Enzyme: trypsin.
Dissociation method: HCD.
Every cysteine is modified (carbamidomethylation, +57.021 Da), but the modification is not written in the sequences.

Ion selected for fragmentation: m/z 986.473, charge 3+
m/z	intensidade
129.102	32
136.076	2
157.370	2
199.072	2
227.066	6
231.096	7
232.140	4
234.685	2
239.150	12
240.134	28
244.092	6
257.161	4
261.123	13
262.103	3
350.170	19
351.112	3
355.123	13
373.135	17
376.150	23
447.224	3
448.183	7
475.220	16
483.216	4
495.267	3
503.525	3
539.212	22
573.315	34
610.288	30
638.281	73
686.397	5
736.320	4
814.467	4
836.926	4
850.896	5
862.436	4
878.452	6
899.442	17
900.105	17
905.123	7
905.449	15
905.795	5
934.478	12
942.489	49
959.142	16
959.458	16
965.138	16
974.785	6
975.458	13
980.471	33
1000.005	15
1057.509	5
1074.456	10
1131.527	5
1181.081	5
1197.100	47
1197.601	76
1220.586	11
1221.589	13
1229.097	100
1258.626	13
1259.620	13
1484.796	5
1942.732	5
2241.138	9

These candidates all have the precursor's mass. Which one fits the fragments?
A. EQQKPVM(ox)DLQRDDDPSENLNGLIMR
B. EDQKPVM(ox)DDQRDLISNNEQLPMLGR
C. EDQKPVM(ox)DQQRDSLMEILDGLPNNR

Choose B, EDQKPVM(ox)DDQRDLISNNEQLPMLGR.

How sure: 0.99
Identified fragments:
| m/z | ion |
|---|---|
| 227.07 | b2-H2O |
| 232.14 | y2 |
| 355.12 | b3-H2O |
| 373.14 | b3 |
| 483.22 | b4-H2O |
| 573.32 | y5 |
| 686.40 | y6 |
| 814.47 | y7 |
| 862.44 | y22(3+) |
| 878.45 | y15(2+) |
| 905.12 | y23(3+) |
| 905.45 | y23(3+) isotope |
| 942.49 | y16(2+) |
| 965.14 | precursor-CH4SO(3+) |
| 980.47 | precursor-H2O(3+) |
| 1000.01 | y17(2+) |
| 1057.51 | y18(2+) |
| 1074.46 | b9 |
| 1197.10 | y21-CH4SO(2+) |
| 1197.60 | y21-CH4SO(2+) isotope |
| 1220.59 | y21-NH3(2+) |
| 1229.10 | y21(2+) |
| 1258.63 | y11 |
| 1259.62 | y11 isotope |
| 1484.80 | y13 |